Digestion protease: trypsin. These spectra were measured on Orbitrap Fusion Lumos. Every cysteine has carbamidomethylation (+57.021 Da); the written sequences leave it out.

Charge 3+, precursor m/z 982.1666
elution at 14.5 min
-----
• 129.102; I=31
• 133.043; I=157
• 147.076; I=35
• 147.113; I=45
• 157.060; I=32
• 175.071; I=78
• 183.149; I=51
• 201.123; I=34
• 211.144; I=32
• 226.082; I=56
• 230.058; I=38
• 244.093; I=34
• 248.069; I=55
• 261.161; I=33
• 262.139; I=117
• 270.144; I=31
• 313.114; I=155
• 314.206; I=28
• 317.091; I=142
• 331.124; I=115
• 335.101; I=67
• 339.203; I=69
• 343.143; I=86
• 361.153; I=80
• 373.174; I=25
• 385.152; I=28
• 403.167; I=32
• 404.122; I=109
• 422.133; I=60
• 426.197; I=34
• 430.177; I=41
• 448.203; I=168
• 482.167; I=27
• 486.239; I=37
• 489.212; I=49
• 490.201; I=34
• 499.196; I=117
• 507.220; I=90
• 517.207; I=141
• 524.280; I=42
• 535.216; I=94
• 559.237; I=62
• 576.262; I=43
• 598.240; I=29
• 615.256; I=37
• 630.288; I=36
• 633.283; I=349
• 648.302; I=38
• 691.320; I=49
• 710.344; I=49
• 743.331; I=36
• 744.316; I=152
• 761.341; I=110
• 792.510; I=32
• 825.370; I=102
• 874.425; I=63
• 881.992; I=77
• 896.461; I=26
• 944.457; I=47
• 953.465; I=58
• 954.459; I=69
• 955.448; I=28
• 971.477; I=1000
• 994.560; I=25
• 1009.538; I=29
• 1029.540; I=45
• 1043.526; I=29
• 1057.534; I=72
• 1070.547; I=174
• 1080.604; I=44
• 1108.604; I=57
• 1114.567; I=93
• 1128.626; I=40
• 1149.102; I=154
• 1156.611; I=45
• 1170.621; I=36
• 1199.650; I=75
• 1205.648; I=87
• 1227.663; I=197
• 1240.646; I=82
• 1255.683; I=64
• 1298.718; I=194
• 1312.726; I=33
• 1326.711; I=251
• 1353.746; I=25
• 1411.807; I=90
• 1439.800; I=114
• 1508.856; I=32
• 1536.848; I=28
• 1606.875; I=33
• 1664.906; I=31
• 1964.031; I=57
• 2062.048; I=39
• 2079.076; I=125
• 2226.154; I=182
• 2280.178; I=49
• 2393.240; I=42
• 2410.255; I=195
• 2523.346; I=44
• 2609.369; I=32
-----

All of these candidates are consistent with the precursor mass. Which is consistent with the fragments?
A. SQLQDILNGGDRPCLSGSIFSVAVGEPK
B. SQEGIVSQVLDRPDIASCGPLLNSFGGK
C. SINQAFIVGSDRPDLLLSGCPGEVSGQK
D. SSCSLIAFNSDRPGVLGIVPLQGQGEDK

D fits best. Tally of matched b and y ions: 1 for A, 2 for B, 2 for C and 26 for D.

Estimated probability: 0.99
What each peak is: y1-H2O at 129.102, immonium C(cam) at 133.043, a2 at 147.076, y1 at 147.113, b2-H2O at 157.060, b2 at 175.071, int PL-CO at 183.149, int SL at 201.123, int PL at 211.144, int SC-H2O at 230.058, int SC at 248.069, y2 at 262.139, int SLI at 314.206, b3-H2O at 317.091, b3 at 335.101, int PLQ at 339.203, int CSL-H2O at 343.143, int CSL at 361.153, y3-H2O at 373.174, b4-H2O at 404.122, b4 at 422.133, y4 at 448.203, y9(2+) at 486.239, a5 at 507.220, b5-H2O at 517.207, int PLQGQ at 524.280, b5 at 535.216, y5-NH3 at 559.237, y5 at 576.262, b6-H2O at 630.288, y6 at 633.283, b6 at 648.302, y7-H2O at 743.331, y7-NH3 at 744.316, y7 at 761.341, y8 at 874.425, y17(2+) at 881.992, y9-H2O at 953.465, y9-NH3 at 954.459, y9 at 971.477, y10 at 1070.547, y22(2+) at 1149.102, b22(2+) at 1156.611, y23(2+) at 1205.648, y12 at 1240.646, y13 at 1353.746, y16 at 1606.875, y20-NH3 at 2062.048, y20 at 2079.076, y21 at 2226.154, y23-NH3 at 2393.240, y23 at 2410.255, y24 at 2523.346